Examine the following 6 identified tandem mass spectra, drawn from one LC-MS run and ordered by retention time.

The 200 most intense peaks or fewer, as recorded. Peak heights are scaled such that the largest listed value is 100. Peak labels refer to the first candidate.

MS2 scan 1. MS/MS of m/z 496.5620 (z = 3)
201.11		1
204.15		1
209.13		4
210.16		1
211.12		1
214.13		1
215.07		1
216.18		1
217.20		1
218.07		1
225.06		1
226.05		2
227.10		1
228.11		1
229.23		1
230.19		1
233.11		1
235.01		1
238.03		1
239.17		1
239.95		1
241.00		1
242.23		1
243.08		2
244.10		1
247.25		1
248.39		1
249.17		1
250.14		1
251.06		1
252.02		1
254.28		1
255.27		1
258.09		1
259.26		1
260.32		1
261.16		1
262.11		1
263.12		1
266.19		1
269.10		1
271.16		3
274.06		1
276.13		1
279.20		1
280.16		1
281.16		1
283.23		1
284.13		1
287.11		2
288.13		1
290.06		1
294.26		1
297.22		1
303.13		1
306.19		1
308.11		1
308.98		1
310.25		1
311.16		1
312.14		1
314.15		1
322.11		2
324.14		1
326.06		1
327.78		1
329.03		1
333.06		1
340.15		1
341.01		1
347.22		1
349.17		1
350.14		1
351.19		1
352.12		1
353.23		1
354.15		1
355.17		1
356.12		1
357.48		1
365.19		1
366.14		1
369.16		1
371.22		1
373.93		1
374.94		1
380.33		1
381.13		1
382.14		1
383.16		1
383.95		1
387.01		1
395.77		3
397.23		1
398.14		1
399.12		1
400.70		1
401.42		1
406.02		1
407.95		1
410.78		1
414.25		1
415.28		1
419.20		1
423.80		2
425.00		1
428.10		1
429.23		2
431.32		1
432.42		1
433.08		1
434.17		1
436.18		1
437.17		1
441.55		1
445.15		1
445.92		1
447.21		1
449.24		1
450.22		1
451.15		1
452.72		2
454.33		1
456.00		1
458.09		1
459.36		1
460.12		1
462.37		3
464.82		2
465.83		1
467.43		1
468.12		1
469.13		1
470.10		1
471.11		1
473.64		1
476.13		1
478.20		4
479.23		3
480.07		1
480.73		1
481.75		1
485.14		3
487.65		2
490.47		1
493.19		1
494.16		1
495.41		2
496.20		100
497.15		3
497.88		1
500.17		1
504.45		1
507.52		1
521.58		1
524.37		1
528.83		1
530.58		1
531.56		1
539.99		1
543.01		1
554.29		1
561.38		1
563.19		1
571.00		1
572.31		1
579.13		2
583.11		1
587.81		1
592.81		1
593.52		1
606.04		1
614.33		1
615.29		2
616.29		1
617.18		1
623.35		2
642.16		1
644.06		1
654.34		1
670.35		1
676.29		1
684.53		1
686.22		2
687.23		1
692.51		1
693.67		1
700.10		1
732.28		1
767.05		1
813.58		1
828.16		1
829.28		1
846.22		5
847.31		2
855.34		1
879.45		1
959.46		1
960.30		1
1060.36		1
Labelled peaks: 225.06 b2-H2O; 226.05 b2-NH3; 243.08 b2; 276.13 y2; 314.15 b3; 322.11 b6^2; 347.22 y3; 423.80 y7^2; 478.20 y4; 587.81 y10^2; 615.29 y5; 616.29 y5+i; 623.35 y11^2; 686.22 y6; 687.23 y6+i; 846.22 y7; 847.31 y7+i; 959.46 y8; 960.30 y8+i
Peptide matches:
1) NQANTIC(+57.02)AHMAEK - 0.99
Cleavages seen: 9 of 12
Source protein: Central glycolytic genes regulator (cggR, O32253)
Location: 184-196
Organism: Bacillus subtilis

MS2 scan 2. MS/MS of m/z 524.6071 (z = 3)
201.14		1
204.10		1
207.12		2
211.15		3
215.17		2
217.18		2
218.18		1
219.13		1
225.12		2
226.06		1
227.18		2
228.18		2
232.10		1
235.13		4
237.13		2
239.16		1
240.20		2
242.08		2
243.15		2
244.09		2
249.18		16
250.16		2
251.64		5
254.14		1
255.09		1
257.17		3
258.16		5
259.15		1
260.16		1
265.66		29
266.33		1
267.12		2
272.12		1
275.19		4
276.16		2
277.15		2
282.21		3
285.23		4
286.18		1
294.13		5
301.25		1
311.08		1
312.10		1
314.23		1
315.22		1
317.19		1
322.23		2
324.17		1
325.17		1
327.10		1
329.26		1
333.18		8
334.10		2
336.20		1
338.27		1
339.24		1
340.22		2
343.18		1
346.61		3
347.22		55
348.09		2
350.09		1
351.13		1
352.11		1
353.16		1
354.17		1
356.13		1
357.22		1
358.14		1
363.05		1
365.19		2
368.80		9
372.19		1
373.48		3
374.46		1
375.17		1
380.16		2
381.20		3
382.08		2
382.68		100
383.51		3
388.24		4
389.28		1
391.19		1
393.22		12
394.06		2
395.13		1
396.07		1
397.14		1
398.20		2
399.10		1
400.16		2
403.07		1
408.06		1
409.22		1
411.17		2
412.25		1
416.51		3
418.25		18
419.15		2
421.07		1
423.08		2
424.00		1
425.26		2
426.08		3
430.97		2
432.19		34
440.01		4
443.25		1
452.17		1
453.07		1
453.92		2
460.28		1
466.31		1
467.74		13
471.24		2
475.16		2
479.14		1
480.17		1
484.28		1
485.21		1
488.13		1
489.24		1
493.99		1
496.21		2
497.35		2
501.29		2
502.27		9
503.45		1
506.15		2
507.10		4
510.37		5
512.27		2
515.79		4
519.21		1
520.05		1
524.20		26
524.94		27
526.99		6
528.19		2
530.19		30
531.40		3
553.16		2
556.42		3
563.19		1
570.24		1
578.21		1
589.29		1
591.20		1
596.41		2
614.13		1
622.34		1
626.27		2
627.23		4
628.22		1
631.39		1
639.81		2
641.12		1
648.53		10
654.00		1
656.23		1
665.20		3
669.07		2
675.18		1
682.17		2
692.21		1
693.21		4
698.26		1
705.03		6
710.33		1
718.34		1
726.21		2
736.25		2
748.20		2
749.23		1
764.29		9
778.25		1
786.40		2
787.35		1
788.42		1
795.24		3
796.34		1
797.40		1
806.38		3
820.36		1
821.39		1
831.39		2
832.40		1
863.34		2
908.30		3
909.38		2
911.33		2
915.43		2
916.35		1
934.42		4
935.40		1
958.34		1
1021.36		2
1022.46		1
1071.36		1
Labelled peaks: 249.18 a2; 275.19 y2; 365.19 y6^2; 388.24 y3; 389.28 y3+i; 501.29 y4; 502.27 b4-H2O; 503.45 b4-H2O+i; 526.99 y9^2; 648.53 y11^2
Peptide matches:
1) YINEHEGDILIQK - 0.90
Cleavages seen: 6 of 12
Source protein: ESX secretion system protein YukB (yukB, C0SPA7)
Location: 569-581
Organism: Bacillus subtilis

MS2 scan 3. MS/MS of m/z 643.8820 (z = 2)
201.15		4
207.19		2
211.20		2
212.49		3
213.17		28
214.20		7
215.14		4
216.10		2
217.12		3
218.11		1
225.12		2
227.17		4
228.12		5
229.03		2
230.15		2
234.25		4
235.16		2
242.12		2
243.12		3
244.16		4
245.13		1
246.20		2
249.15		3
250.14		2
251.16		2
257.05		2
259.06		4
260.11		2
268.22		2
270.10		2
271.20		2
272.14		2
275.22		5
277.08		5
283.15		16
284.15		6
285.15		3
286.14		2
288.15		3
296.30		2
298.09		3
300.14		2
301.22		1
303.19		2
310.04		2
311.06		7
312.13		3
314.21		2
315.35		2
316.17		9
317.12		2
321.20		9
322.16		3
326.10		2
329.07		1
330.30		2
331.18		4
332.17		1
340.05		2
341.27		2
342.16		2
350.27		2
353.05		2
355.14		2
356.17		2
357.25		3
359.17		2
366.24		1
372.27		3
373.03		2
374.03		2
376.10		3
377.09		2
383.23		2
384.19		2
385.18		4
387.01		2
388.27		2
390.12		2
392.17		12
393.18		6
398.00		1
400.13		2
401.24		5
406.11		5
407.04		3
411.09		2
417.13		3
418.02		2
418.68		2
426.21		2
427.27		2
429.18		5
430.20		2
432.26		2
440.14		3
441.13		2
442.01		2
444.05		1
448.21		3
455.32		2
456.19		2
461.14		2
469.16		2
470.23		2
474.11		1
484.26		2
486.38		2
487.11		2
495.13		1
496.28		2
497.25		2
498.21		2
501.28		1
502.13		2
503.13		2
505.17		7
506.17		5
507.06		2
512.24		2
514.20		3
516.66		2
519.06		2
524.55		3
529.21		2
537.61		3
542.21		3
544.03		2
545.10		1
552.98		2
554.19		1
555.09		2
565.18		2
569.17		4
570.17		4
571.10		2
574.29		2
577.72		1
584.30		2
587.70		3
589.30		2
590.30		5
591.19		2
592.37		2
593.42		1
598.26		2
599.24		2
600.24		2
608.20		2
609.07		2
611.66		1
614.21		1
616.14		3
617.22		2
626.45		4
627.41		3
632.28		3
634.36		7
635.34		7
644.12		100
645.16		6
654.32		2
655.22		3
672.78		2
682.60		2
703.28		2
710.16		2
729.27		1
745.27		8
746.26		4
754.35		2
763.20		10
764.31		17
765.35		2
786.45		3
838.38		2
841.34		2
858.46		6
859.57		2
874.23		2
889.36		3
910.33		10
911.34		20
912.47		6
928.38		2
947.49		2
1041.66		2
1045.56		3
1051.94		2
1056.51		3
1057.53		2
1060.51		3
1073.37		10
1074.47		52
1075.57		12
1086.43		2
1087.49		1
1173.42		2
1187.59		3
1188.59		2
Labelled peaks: 201.15 b2; 275.22 y2; 298.09 b3-H2O; 316.17 b3; 390.12 y3; 401.24 a4; 429.18 b4; 430.20 b4+i; 542.21 b5; 745.27 y6; 746.26 y6+i; 858.46 y7; 859.57 y7+i
Peptide matches:
1) LSDLLLEIDKK - 0.90
Cleavages seen: 6 of 10
Source protein: Regulatory protein RapF (rapF, P71002)
Location: 81-91
Organism: Bacillus subtilis

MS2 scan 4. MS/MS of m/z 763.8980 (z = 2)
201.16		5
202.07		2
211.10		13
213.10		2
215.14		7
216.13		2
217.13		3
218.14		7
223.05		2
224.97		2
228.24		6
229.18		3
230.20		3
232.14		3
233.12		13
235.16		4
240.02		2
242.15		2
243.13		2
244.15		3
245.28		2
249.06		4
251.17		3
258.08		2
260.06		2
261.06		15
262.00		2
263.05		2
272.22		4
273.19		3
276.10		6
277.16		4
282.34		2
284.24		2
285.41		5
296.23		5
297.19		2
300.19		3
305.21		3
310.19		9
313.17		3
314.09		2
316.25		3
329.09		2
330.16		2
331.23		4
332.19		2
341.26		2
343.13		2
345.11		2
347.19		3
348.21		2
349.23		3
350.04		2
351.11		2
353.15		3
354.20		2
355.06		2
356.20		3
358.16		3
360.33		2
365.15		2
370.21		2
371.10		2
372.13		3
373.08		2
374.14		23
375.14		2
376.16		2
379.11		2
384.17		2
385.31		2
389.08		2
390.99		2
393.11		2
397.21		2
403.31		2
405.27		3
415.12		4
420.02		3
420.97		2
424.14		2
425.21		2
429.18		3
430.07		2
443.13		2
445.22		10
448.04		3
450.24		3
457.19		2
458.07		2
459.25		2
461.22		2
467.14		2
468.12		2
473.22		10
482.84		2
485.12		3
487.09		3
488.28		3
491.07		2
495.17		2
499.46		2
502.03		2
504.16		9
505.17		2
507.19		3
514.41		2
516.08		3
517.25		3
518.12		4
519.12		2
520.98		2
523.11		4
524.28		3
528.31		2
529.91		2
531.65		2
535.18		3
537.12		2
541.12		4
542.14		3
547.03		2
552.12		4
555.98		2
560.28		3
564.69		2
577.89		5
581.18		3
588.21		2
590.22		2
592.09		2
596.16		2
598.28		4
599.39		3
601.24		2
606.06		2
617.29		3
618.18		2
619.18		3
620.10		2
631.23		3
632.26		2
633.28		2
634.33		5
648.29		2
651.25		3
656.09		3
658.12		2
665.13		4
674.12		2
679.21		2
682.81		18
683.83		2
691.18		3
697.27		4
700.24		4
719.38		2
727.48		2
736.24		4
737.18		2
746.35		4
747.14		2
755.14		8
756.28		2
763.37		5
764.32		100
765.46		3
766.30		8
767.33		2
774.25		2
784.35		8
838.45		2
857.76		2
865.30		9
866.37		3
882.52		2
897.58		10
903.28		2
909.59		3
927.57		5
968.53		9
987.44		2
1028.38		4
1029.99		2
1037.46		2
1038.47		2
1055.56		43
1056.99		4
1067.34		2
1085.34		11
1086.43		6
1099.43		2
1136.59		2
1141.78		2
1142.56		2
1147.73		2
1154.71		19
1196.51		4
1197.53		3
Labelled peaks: 215.14 b2; 276.10 y2; 504.16 y4; 505.17 y4+i; 619.18 y5; 766.30 y6; 767.33 y6+i; 865.30 y7; 866.37 y7+i; 1028.38 y8; 1085.34 y9; 1086.43 y9+i; 1196.51 y10-NH3; 1197.53 y10-NH3+i
Peptide matches:
1) ITVQGYVFDVETR - 0.90
Cleavages seen: 8 of 12
Source protein: DNA polymerase III PolC-type (polC, P13267)
Location: 238-250
Organism: Bacillus subtilis

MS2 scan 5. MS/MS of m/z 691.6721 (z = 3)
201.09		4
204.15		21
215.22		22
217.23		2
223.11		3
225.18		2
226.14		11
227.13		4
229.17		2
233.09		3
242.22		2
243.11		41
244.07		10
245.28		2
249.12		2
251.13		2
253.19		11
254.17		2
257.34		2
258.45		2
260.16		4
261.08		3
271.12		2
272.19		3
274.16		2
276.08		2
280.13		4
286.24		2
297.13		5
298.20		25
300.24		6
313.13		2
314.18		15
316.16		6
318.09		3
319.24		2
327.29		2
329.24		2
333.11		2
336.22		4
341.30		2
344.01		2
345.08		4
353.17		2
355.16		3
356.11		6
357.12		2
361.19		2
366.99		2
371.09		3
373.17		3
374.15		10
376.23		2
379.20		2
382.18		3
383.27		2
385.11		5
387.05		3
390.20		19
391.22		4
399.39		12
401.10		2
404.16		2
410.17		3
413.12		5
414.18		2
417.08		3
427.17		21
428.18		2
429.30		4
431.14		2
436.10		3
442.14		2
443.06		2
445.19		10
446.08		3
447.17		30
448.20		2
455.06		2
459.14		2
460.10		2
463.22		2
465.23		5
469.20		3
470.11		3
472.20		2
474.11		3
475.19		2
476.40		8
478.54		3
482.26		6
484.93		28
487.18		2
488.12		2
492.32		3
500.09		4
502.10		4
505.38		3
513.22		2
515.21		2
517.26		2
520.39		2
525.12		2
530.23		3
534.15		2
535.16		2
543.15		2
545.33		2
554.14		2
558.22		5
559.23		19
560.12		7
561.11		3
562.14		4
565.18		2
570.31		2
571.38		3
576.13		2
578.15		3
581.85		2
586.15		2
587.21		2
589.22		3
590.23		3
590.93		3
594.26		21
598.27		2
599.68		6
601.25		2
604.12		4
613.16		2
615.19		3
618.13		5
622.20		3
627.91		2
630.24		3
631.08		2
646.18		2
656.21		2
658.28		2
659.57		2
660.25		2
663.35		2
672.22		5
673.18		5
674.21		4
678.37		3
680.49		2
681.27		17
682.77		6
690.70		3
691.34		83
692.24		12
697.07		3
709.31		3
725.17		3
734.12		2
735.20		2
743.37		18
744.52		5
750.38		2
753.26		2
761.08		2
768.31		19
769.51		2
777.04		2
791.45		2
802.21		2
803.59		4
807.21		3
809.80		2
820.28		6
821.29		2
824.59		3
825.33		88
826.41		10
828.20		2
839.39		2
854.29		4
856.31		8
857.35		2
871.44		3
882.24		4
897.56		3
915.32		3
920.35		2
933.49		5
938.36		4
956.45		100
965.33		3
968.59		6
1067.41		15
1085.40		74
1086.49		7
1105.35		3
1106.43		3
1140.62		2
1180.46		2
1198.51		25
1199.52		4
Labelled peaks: 253.19 b5^2; 260.16 y2; 345.08 b4; 374.15 y3-NH3; 445.19 y4-NH3; 446.08 y4-NH3+i; 484.93 y9^2; 559.23 y5; 560.12 y5+i; 743.37 y7; 744.52 y7+i; 820.28 b8; 821.29 b8+i; 871.44 y8; 933.49 b9; 968.59 y9
Peptide matches:
1) TAGDC(+57.02)LSDIGDPQAIPAMIK - 0.99
Cleavages seen: 9 of 19
Source protein: Uncharacterized protein YpgR (ypgR, P54169)
Location: 285-304
Organism: Bacillus subtilis

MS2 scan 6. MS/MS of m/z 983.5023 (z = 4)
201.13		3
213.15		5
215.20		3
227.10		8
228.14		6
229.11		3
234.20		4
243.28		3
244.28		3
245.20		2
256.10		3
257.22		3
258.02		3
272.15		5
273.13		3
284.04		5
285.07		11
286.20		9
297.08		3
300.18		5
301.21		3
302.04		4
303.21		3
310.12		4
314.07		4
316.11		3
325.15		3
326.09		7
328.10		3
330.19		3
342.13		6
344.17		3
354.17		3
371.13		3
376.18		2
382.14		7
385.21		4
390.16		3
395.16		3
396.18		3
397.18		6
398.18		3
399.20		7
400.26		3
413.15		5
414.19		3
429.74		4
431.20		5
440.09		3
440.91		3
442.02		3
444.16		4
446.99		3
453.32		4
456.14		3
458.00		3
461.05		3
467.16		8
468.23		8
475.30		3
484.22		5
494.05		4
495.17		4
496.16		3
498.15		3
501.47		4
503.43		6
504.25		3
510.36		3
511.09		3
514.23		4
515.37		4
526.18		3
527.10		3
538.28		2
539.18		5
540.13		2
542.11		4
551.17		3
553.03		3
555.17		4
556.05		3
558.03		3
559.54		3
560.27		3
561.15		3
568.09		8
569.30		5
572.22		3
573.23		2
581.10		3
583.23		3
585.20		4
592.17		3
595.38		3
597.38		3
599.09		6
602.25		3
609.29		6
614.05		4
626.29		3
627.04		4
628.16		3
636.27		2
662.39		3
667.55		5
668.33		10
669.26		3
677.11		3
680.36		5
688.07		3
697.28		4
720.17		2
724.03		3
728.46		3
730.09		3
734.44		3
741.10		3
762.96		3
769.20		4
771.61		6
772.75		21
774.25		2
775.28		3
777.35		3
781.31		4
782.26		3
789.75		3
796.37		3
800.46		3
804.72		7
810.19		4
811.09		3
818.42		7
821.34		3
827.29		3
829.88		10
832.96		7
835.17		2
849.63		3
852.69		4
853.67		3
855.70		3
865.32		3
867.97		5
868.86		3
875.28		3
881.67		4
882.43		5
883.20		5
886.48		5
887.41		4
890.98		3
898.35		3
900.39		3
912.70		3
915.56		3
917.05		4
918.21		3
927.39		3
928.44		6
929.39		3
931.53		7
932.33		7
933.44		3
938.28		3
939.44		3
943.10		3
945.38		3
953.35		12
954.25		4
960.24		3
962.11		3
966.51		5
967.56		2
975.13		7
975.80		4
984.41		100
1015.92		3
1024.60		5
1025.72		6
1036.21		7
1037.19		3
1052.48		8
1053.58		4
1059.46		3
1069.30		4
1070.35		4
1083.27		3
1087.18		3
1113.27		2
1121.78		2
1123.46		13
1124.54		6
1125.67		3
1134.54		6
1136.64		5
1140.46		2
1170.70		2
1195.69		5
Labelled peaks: 227.10 b2; 285.07 y2-H2O or y4^2; 431.20 y3; 568.09 y4; 829.88 b23^3 or y14^2; 928.44 y7; 929.39 y7+i; 1059.46 y8
Peptide matches:
1) ILGEEGQGDKIHSLEGVVWIIDPIDGTMNFVHQQR - 0.99
Cleavages seen: 5 of 34
Source protein: Inositol-1-monophosphatase (suhB, Q45499)
Location: 66-100
Organism: Bacillus subtilis

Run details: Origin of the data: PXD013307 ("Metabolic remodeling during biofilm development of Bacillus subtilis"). The sample was prepared from Bacillus subtilis subsp. subtilis NCIB 3610 = ATCC 6051 = DSM 10. Enzymatic digestion was performed using trypsin. Note that fragmentation was by HCD. Expect fragment mass errors of up to 0.5 m/z.